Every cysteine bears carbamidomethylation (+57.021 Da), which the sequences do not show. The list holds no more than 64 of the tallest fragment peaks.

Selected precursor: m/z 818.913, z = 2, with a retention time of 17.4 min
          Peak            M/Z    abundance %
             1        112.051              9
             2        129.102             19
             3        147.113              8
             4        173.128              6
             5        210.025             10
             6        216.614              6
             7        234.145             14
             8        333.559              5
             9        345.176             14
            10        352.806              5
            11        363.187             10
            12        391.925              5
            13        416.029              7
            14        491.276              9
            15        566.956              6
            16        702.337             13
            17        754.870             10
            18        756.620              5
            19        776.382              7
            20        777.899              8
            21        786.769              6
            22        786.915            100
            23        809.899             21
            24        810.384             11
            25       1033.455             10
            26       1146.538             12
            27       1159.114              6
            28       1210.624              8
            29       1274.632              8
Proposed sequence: TVEM[Oxidation]RDGEVIKESK, strong
Modifications: oxidation on M4; Theoretical neutral mass: 1635.8138 Da; Share of listed intensity explained: 71%; Bonds covered: 5 of 13; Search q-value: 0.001; Protein: Glial fibrillary acidic protein (GFAP, P14136); Protein positions: 412-425; Organism: Homo sapiens; Residues whose order the peaks leave open: T1-V9
Ion assignments:
ion	m/z
y1-H2O	129.102
y1	147.113
a2	173.128
y2	234.145
y3-H2O	345.176
y3	363.187
y4	491.276
b12++	702.337
precursor-CH4SO++	786.915
precursor-H2O++	809.899
precursor-NH3++	810.384
b9	1033.455
b10	1146.538
b11	1274.632

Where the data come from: The material is from Homo sapiens. Experimental condition: material: brain; extract: sarkosyl-insoluble fraction; clinical group: Parkinson's disease; method: label-free LC-MS/MS, Q Exactive Plus. Cleavage enzyme: trypsin. The technique used to fragment the peptides was HCD.